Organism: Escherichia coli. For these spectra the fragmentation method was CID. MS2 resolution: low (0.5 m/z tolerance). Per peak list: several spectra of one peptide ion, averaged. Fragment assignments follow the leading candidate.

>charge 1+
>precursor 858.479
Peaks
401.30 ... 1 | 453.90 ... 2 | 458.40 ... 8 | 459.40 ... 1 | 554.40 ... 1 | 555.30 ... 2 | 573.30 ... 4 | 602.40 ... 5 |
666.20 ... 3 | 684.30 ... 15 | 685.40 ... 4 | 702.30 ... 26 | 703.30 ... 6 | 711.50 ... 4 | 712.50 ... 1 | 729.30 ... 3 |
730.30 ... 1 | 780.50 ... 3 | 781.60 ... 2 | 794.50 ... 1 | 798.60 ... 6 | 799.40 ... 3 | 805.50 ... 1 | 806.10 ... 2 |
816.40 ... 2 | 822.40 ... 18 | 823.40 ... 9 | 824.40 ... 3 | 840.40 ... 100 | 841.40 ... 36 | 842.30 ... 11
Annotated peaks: {"840.40": "precursor-H2O", "684.30": "b6", "458.40": "y4 or b4", "685.40": "b6 13C", "573.30": "y5"}
Possible identities:
* ERDGILR - near certain, 99%
PTMs: none; Chemical formula: C35H63N13O12; Calculated mass: 857.4719 Da; Bonds covered: 2 of 6; Protein: Protein GrpE (grpE, P09372); Position in protein: 58-64; Organism: Escherichia coli; Residues the ladder does not order: E1-R2, D3-L6